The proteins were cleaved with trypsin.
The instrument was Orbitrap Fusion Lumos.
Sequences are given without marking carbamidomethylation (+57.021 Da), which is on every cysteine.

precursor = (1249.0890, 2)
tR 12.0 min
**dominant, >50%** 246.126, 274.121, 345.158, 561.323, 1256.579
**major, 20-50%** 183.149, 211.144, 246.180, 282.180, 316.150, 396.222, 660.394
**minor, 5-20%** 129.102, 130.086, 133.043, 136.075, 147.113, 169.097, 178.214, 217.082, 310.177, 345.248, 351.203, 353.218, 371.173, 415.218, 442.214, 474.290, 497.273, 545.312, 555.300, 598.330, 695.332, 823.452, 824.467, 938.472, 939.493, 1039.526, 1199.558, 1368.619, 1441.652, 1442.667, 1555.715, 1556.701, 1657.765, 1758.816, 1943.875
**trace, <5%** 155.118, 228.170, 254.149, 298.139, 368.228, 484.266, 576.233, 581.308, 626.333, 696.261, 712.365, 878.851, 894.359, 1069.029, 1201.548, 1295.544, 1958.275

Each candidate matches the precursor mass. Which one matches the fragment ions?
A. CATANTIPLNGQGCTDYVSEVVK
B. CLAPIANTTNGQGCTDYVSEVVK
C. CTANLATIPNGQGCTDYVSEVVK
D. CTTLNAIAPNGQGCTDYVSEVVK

CLAPIANTTNGQGCTDYVSEVVK, option B.

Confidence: firm
Matched peaks: 345.158: b3 | 246.126: a2 | 561.323: y5 | 274.121: b2 | 1256.579: y11 | 183.149: internal-PI-CO | 282.180: internal-LAP | 211.144: internal-PI | 660.394: y6 | 396.222: internal-PIAN | 316.150: internal-VSE | 246.180: y2 | 823.452: y7 | 442.214: b4 | 1039.526: y9 | 345.248: y3 | 133.043: a1 | 147.113: y1 | 1199.558: y10 | 497.273: internal-PIANT | 474.290: y4 | 555.300: b5 | 1441.652: y13 | 136.075: immonium Y | 217.082: internal-TD | 129.102: y1-H2O | 169.097: internal-AP | 415.218: internal-VSEV | 130.086: y1-NH3 | 353.218: internal-APIA | 1555.715: y14 | 938.472: y8 | 298.139: internal-VSE-H2O | 626.333: b6 | 228.170: y2-H2O